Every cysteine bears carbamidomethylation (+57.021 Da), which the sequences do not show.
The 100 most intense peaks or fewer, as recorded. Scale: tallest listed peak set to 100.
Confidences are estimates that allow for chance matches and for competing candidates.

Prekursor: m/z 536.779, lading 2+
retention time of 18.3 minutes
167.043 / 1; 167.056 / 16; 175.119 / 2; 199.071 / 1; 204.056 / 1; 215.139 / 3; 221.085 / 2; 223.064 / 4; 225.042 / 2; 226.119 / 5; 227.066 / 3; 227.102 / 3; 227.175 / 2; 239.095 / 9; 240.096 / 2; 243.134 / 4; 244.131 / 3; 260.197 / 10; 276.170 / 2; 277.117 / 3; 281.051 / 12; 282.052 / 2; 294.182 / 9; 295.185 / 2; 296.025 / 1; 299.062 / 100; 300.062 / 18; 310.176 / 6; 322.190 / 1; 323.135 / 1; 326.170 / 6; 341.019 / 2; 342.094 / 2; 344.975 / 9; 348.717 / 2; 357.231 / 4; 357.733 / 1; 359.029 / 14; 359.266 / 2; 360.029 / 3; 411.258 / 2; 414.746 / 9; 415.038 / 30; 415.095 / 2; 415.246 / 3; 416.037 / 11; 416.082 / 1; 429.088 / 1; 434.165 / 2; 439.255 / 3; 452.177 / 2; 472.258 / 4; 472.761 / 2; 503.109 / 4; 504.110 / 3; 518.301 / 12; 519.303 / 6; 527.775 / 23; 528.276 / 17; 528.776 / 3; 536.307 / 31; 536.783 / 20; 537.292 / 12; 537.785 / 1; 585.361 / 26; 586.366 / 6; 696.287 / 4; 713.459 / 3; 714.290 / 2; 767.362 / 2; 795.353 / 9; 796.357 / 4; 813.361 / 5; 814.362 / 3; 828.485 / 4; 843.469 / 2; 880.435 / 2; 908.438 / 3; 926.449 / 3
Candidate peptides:
#1 EDDKPEVIK 0.99
Modifications: none; Theoretical neutral mass: 1071.5448 Da; Bonds covered: 7 of 8; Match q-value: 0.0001; Protein match: Adenylate kinase (adk, O66490); Protein's organism: Aquifex aeolicus; Order not shown by the fragments: P5-E6
Labelled peaks:
y2+ 260.197
y3+ 359.266
y5+ 585.361
y6+ 713.459
y6++ 357.231
y7+ 828.485
y7++ 414.746
y8++ 472.258
b6+ 714.290
b7+ 813.361
b8+ 926.449
y6-NH3++ 348.717
b2-H2O+ 227.066
b3-H2O+ 342.094
b6-H2O+ 696.287
b7-H2O+ 795.353
b8-H2O+ 908.438
parent-H2O++ 527.775
parent++ 536.783
int. PEV 326.170
int. PEVI 439.255
y6++ isotope 357.733
y7++ isotope 415.246
y8++ isotope 472.761
parent-H2O++ isotope 528.276
parent-H2O++ 2nd isotope 528.776
y5+ isotope 586.366
b7-H2O+ isotope 796.357
b7+ isotope 814.362

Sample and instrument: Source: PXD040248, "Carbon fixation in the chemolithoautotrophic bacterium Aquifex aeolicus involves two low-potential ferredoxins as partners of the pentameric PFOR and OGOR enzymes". The sample derives from Aquifex aeolicus. Conditions of this sample: strain: VF5; material: cells; medium: SME mineral medium with thiosulfate under H2/CO2; time: late exponential phase; extract: total protein extract (5% SDS), S-Trap digestion. Enzymatic digestion was performed using trypsin. Spectra were recorded on Q Exactive using HCD fragmentation.